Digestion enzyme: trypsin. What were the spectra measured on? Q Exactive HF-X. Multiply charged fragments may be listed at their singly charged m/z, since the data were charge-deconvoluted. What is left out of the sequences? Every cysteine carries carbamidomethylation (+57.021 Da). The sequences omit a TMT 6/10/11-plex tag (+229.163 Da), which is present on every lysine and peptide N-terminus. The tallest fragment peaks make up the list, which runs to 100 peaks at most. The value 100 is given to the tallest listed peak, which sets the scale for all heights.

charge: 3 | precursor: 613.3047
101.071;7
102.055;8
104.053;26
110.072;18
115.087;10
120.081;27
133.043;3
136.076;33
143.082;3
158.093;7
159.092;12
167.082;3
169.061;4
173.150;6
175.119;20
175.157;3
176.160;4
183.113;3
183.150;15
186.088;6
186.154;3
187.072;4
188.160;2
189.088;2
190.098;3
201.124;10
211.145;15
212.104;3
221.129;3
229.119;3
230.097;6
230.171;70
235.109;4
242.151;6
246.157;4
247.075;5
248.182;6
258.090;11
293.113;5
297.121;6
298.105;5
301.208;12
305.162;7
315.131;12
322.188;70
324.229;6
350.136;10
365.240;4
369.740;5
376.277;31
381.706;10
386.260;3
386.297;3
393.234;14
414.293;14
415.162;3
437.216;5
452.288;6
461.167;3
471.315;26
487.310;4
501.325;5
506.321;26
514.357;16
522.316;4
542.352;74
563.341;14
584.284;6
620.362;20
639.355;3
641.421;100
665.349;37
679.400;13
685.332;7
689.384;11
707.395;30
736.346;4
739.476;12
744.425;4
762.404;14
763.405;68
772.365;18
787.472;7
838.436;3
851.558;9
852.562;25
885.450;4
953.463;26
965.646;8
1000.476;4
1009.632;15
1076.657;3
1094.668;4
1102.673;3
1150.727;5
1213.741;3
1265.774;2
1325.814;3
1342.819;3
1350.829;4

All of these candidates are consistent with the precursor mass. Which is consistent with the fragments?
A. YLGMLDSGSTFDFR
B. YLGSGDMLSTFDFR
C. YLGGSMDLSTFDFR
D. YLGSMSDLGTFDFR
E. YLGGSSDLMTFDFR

Answer: C

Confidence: high
Assignments: y2 322.188; whole tag 230.171; immonium Y 136.076; b5 707.395; immonium F 120.081; b7 953.463; immonium M 104.053; b2 506.321; b4 620.362; y1 175.119; y6 772.365; b1 393.234; b3 563.341; a5 679.400; b5-H2O 689.384; y2-NH3 305.162; y5 685.332; y1-NH3 158.093; y4 584.284; y3 437.216; y7 885.450; a1 365.240; y8 1000.476; b6 838.436